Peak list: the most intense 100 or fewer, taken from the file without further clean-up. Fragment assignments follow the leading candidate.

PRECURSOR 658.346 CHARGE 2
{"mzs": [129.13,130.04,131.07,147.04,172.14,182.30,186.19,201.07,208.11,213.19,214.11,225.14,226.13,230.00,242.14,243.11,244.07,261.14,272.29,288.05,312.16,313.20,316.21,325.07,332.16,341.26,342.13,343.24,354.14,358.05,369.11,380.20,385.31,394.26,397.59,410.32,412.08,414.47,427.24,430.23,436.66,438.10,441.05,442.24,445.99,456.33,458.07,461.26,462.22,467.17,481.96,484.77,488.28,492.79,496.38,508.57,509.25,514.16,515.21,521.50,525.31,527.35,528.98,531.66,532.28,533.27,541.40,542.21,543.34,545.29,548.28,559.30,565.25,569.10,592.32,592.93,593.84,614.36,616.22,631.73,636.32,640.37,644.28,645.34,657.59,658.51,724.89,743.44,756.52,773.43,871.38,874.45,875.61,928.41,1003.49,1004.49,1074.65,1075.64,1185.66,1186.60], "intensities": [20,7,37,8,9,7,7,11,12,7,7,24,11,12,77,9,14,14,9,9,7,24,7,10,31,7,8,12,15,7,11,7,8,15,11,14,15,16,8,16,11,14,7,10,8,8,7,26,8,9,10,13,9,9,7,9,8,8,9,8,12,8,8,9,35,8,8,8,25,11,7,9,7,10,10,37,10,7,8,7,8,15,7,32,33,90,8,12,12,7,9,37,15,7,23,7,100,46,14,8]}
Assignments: 129.13 -> y1-H2O, 147.04 -> y1, 214.11 -> a2, 225.14 -> b2-NH3, 242.14 -> b2, 261.14 -> y2, 313.20 -> b3, 332.16 -> y3, 442.24 -> b4, 461.26 -> y4, 462.22 -> y4 isotope, 514.16 -> y5-H2O, 515.21 -> y5-NH3 or a5, 525.31 -> b5-H2O, 532.28 -> y5, 533.27 -> y5 isotope, 543.34 -> b5, 592.93 -> y11-H2O++, 645.34 -> y6, 773.43 -> y7, 874.45 -> y8, 875.61 -> y8 isotope, 1003.49 -> y9, 1004.49 -> y9 isotope, 1074.65 -> y10, 1075.64 -> y10 isotope
Leading candidate: IQAETQIAEANK
Chance of being right: 99%
Mods: none
Matched intensity: 44%
Bond coverage: 10 of 11
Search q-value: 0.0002
Observed mass: 1314.677 Da
Order not fixed by the main ion series: I1-Q2

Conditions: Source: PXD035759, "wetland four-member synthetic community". Cell pellets lysed in SDS/DTT buffer at 60 °C, TCA/acetone precipitation, filter-aided sample preparation with Trypsin/LysC digestion; 2D-LC-MS/MS, label-free, on an Orbitrap instrument. Sample conditions: organism: Ruminiclostridium cellulolyticum + Desulfovibrio vulgaris + Methanospirillum hungatei + Methanosaeta concilii; strain: H10 + Hildenborough + JF-1 + GP6; material: cells (quad-culture cell pellet); medium: modified VM medium with 10 g/L cellulose. Protease for the digest: trypsin. Peptides were fragmented with HCD and the spectra were recorded on LTQ Orbitrap Elite. Fragment masses are of low resolution, good to about 0.5 m/z.